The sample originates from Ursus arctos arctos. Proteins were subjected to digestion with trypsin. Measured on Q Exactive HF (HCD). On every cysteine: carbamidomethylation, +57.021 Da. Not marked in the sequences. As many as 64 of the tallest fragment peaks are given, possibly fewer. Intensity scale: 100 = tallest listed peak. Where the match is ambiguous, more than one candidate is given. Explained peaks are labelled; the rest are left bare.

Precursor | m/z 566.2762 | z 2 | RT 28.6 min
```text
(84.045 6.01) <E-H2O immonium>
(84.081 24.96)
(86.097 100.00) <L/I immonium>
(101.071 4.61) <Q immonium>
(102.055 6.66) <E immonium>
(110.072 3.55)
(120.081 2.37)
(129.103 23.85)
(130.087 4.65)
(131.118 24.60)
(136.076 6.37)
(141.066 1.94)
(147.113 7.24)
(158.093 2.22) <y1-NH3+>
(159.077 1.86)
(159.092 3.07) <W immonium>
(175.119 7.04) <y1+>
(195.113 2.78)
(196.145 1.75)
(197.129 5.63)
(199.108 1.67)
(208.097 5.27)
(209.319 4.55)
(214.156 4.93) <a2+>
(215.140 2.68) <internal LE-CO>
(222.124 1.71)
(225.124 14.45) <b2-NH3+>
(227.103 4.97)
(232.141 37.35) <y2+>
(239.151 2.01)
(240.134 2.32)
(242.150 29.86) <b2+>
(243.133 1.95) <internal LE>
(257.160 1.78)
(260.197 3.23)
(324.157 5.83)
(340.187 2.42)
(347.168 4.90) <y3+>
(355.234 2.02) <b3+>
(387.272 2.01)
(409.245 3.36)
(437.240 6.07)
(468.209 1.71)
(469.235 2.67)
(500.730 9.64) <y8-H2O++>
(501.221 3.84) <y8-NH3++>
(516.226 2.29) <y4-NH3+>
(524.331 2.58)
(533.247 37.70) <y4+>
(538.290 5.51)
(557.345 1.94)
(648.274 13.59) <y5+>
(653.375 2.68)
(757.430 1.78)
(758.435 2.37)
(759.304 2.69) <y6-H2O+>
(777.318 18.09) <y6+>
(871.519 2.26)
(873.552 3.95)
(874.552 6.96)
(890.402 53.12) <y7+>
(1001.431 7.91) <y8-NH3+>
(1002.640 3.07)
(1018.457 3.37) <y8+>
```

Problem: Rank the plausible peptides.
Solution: IQLEDWN(deam)GR
P(correct): 99%

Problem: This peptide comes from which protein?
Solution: Fibrinogen gamma chain (FGG, A0A452RFM3, Ursus americanus), residues 274 to 282 (not unique: other genes encoding it, 1).

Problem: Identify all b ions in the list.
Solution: b2 and b3.

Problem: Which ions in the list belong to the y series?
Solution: y1, y2, y3, y4, y5, y6, y7 and y8.